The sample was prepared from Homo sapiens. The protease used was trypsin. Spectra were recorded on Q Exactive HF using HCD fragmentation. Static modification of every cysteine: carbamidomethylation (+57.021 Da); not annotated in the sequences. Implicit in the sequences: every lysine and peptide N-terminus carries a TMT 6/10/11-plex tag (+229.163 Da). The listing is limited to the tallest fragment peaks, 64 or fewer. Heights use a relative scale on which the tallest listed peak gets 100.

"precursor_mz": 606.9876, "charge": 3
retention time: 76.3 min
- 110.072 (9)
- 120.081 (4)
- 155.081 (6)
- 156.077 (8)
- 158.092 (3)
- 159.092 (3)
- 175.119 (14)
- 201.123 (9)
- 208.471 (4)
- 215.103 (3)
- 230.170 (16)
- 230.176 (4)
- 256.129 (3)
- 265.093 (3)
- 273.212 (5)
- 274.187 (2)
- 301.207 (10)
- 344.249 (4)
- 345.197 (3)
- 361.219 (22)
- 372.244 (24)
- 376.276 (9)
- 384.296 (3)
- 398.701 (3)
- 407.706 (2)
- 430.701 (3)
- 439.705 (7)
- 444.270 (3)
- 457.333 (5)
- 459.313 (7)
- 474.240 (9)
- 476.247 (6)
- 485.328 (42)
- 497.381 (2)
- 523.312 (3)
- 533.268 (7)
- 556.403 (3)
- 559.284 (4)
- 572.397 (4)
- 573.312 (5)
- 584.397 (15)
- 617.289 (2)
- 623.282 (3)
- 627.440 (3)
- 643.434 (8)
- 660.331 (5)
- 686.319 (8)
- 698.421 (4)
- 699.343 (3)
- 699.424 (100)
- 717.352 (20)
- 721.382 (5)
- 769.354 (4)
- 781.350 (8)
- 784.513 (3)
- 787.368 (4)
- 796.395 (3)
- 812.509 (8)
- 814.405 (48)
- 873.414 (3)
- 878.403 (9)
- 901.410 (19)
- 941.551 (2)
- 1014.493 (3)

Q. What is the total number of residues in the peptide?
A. Number of residues: 15.

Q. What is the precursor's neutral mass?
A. 1817.941 Da, the result of (m/z minus 1.00728) times 3.

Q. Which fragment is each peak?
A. 175.119 -> y1+ +R; 274.187 -> y2+ +V; 361.219 -> y3+ +S; 476.247 -> y4+ +D; 623.282 -> y5+ +M(ox); 781.350 -> y7+ +GT; 878.403 -> y8+ +P; 439.705 -> y8++; 301.207 -> b1+ +A; 372.244 -> b2+ +A; 485.328 -> b3+ +L; 584.397 -> b4+ +V; 699.424 -> b5+ +D; 812.509 -> b6+ +L; 941.551 -> b7+ +E; 158.092 -> y1-NH3+; 559.284 -> y5-CH4SO+; 660.331 -> y6-CH4SO+; 717.352 -> y7-CH4SO+; 814.405 -> y8-CH4SO+; 407.706 -> y8-CH4SO++; 430.701 -> y8-H2O++; 273.212 -> a1+; 344.249 -> a2+; 457.333 -> a3+; 556.403 -> a4+; 784.513 -> a6+; 155.081 -> internal PG; 215.103 -> internal VD; 256.129 -> internal PGT; 230.170 -> intact tag

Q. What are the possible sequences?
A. {"AALVDLEPGTM(ox)DSVR": 0.99}
Probable co-eluting peptide: DEPDTNLVALM(ox)K [z=3] - 376.276 -> y1+; 474.240 -> b2+; 523.312 -> y2+; 686.319 -> b4+; 787.368 -> b5+; 901.410 -> b6+; 1014.493 -> b7+